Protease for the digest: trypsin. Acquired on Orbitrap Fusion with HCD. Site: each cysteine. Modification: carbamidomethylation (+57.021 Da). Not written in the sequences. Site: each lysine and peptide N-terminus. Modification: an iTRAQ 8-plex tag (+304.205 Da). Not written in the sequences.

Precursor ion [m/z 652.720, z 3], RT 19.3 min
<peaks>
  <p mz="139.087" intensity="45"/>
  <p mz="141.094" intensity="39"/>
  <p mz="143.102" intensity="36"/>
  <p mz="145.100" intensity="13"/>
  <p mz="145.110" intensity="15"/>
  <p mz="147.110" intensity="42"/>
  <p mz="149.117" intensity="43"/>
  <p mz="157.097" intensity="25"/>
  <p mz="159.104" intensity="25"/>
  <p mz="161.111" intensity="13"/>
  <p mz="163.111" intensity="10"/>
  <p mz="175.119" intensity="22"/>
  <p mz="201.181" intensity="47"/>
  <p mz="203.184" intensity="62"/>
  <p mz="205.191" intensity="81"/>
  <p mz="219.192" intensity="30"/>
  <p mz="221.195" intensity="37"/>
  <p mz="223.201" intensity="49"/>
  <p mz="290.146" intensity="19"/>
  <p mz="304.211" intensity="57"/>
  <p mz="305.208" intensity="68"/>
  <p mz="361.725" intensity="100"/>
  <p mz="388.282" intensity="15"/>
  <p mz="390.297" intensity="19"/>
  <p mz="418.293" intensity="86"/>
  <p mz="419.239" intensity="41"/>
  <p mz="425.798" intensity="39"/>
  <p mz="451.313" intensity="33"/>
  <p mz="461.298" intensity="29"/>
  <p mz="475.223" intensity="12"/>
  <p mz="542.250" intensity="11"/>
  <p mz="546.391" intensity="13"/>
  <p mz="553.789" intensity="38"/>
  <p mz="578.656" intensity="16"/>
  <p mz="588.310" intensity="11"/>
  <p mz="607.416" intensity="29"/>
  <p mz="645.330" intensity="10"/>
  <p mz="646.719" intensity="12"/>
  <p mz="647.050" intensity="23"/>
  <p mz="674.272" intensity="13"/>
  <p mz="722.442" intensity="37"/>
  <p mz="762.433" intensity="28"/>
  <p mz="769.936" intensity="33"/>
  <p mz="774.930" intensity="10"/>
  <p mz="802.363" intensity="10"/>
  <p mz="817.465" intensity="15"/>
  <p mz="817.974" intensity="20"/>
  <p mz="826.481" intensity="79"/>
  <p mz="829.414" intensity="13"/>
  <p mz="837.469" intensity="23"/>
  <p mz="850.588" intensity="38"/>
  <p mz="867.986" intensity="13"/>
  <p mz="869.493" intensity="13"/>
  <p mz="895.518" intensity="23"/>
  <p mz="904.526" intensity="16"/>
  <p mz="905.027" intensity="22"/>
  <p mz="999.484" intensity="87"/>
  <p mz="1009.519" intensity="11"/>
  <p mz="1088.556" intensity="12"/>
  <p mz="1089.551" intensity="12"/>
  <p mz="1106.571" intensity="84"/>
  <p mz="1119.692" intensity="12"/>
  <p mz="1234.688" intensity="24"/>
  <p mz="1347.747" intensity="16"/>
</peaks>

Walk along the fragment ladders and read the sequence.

The precursor appears at m/z 652.720 with charge 3+; its neutral mass is 1955.138 Da.

y ions read from the C-terminal end; the starting point is water plus a proton (19.018):
y1 451.313: +432.295 = K(+304.21)
y2 607.416: +156.103 = R
y3 722.442: +115.026 = D
y4 837.469: +115.027 = D
y6 1009.519: +172.050 = a gap (could be D + G, in either order)
y7 1106.571: +97.052 = P
From the final y ion to the whole peptide (MH+): 849.57 = a gap (could be K(+304.21) + L/I, after taking off the terminal +304.21, in either order)

b ladder, read from the N-terminal end, beginning with a proton (1.007):
b1 418.293: +417.286 = L/I with the terminal +304.21
b2 850.588: +432.295 = K(+304.21)
b 1119.692: +269.104 = a gap (residues unknown)

That gives LKP{172.050}DDRK; these steps do not settle the rest. L = Leu or Ile.

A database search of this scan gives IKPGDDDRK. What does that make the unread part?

- GD: calculated 172.048, observed 172.050
Whole peptide: calculated 1955.157 Da, measured 1955.138.

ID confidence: 99%
Fragment ions: 361.725 is y(3)(2+), 418.293 is b(1), 1106.571 is y(7), 304.211 is y(2)(2+), 419.239 is y(4)(2+), 425.798 is b(2)(2+), 553.789 is y(7)(2+), 850.588 is b(2), 722.442 is y(3), 451.313 is y(1), 769.936 is y(8)(2+), 607.416 is y(2), 647.050 is precursor-NH3(3+), 837.469 is y(4), 390.297 is a(1), 646.719 is precursor-H2O(3+), 1119.692 is b(5), 1089.551 is y(7)-NH3, 1088.556 is y(7)-H2O, 1009.519 is y(6)